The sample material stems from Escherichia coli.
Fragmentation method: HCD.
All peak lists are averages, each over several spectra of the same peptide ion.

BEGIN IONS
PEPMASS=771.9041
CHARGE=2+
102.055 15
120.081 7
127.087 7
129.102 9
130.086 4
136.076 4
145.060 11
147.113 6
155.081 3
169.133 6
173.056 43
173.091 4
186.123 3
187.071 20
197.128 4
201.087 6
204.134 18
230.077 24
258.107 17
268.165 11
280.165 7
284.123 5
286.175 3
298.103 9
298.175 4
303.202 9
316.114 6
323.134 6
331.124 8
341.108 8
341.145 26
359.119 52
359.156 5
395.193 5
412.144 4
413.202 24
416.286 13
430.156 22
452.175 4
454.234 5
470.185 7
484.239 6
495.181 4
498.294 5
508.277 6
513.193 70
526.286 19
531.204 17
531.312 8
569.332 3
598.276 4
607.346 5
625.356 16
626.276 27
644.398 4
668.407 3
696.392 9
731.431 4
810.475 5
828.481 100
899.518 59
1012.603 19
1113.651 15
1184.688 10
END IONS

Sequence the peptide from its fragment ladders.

The uncharged mass of the precursor at m/z 771.9041 (2+) is 1541.794 Da.

y series, read from the C-terminus, starting from water plus a proton (19.018):
y1 147.113: +128.095 = K
y2 204.134: +57.021 = G
y3 303.202: +99.068 = V
y4 416.286: +113.084 = L/I
y5 531.312: +115.026 = D
y6 644.398: +113.086 = L/I
y7 731.431: +87.033 = S
y8 828.481: +97.050 = P
y9 899.518: +71.037 = A
y10 1012.603: +113.085 = L/I
y11 1113.651: +101.048 = T
y12 1184.688: +71.037 = A
Interval from the last y ion to the full peptide (MH+): 358.11 = a gap of unknown composition

Beginning at a proton (1.007), read the b ions from the N-terminus:
b ion 173.056: +172.049 = a gap (could be D + G, in either order)
b ion 230.077: +57.021 = G
b ion 359.119: +129.042 = E
b ion 430.156: +71.037 = A
b ion 531.204: +101.048 = T

From these steps alone: [172.049]GEATLAPSLDLVGK. Any L could be I.

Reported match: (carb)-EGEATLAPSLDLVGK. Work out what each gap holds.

(carb)-E accounts for the 172.049 gap (calc. 172.048).
Peptide mass: 1541.794 Da (calculated).

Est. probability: 99%
Peak annotations: y1 147.11, y2 204.13, y3 303.20, y4 416.29, y5 531.31, y6 644.40, y7 731.43, y8 828.48, y9 899.52, y10 1012.60, y11 1113.65, y12 1184.69, b1 173.06, b2 230.08, b3 359.12, b4 430.16, b5 531.20, y1-H2O 129.10, y1-NH3 130.09, y2-H2O 186.12, y3-NH3 286.18, y8-H2O 810.48, y10-NH3(2+) 498.29, b3-H2O 341.11, b4-H2O 412.14, b5-H2O 513.19, b6-H2O 626.28, a1 145.06, a3 331.12, internal-AT-H2O 155.08, internal-AT 173.09, internal-GE 187.07, internal-EA 201.09, internal-GEA 258.11, internal-PSL-H2O 280.17, internal-PSL 298.18, internal-GEAT 359.16, internal-PSLD 413.20, internal-PSLDL 526.29, internal-PSLDLV 625.36, imm. E 102.06